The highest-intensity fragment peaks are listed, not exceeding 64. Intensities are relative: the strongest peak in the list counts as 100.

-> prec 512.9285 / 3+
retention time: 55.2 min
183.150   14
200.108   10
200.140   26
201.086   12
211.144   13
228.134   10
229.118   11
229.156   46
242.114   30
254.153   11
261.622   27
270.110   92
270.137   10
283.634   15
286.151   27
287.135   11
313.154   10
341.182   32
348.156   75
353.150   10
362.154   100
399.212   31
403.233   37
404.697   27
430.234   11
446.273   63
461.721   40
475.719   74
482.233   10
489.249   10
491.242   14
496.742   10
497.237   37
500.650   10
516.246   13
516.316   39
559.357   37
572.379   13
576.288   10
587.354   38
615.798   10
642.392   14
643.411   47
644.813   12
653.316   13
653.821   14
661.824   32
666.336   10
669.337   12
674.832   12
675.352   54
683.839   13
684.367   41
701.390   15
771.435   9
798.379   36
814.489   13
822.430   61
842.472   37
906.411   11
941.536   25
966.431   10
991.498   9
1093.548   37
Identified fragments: y3 at 403.233, y4 at 516.316, y5 at 587.354, y6 at 701.390, y7 at 814.489, y8(2+) at 491.242, y10(2+) at 576.288, y12(2+) at 683.839, y13(3+) at 489.249, y2-18 at 286.151, y2-17 at 287.135, y6-17 at 684.367, y8-18(2+) at 482.233, y12-18(2+) at 674.832, b3-18 at 254.153
Peptide: AVTNVAELNALVER and a calcium ion in place of two protons (+37.947 Da), position not fixed by the fragments
Confidence: fairly high
Neutral mass: 1535.764 Da

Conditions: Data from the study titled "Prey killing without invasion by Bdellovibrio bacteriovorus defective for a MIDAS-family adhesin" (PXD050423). The sample: organism: Escherichia coli prey with Bdellovibrio bacteriovorus predator; strain: B. bacteriovorus HD100 Δbd0875 on E. coli S17-1; material: empty bdelloplasts enriched by Percoll gradient; genotype: predator deletion of bd0875 (MIDAS adhesin). Protein cleavage by trypsin. How were the spectra acquired? On Q Exactive, using HCD.